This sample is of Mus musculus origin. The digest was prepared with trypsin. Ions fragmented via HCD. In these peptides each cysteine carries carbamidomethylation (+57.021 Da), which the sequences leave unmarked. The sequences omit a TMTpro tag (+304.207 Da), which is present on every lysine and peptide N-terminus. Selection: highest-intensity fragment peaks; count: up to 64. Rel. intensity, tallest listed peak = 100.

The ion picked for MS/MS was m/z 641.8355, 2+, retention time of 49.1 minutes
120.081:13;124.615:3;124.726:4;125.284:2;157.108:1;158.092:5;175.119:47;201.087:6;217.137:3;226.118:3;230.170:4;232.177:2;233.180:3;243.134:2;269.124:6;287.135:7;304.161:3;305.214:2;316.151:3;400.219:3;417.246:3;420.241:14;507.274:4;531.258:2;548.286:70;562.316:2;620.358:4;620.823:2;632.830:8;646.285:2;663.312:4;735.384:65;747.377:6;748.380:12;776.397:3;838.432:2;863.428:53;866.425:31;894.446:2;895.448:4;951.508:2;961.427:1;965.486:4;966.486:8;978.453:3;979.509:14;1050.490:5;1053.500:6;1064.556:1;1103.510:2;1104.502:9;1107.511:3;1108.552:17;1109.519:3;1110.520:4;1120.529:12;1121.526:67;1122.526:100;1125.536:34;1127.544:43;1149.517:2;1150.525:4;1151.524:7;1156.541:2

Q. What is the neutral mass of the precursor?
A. Computed: 1281.656 Da. Method: (m/z − 1.00728) × 2.

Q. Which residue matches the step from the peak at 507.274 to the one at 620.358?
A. Subtraction gives 113.084, which matches the residue mass of leucine or isoleucine (L/I) (113.084).

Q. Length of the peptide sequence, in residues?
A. It contains 8 residues.

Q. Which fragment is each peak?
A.
mz,ion
175.119,y1 +R
304.161,y2 +E
417.246,y3 +I
548.286,y4 +M
663.312,y5 +D
776.397,y6 +L
863.428,y7 +S
420.241,b1 +D
507.274,b2 +S
620.358,b3 +L
735.384,b4 +D
866.425,b5 +M
979.509,b6 +I
1108.552,b7 +E
157.108,y1-H2O
158.092,y1-NH3
287.135,y2-NH3
400.219,y3-NH3
531.258,y4-NH3
646.285,y5-NH3
838.432,a5
951.508,a6
632.830,precursor-H2O(2+)
243.134,internal IE
316.151,internal SLD
305.214,intact tag

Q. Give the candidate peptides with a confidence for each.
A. DSLDMIER
Posterior probability: 99%

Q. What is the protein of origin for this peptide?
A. Choline O-acetyltransferase (Chat, Q03059), residues 269 to 276.

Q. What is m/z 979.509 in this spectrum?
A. m/z 979.509 corresponds to b6, i.e. the first 6 residues (DSLDMI), charge 1+.